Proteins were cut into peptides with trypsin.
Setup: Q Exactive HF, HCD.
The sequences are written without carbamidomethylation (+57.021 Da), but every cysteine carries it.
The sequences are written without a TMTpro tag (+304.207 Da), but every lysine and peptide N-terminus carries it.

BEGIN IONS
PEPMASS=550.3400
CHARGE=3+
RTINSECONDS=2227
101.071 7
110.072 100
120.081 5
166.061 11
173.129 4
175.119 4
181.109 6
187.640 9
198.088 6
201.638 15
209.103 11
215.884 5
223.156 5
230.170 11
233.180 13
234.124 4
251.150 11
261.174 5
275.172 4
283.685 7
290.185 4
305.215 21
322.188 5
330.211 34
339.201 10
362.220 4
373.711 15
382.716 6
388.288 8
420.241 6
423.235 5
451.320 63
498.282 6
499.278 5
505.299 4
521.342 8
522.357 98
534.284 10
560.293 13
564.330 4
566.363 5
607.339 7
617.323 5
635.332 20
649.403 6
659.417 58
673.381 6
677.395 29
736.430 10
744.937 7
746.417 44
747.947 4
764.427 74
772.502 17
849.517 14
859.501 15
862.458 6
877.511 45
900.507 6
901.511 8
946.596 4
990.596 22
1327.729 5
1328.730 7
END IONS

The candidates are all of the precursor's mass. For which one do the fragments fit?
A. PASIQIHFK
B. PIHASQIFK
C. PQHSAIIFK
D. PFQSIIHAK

Candidate D, PFQSIIHAK.

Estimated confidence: confident
Peak identities: 110.072 -> Imm-H; 522.357 -> y2; 764.427 -> b4; 451.320 -> y1; 659.417 -> y3; 877.511 -> b5; 746.417 -> b4-H2O; 330.211 -> y3^2; 677.395 -> b3; 990.596 -> b6; 305.215 -> tag ion; 772.502 -> y4; 859.501 -> b5-H2O; 849.517 -> a5; 209.103 -> internal HA; 251.150 -> internal IH; 736.430 -> a4; 521.342 -> a2; 101.071 -> Imm-Q; 649.403 -> a3; 181.109 -> internal HA-CO; 322.188 -> internal IHA; 120.081 -> Imm-F; 223.156 -> internal IH-CO; 564.330 -> b7^2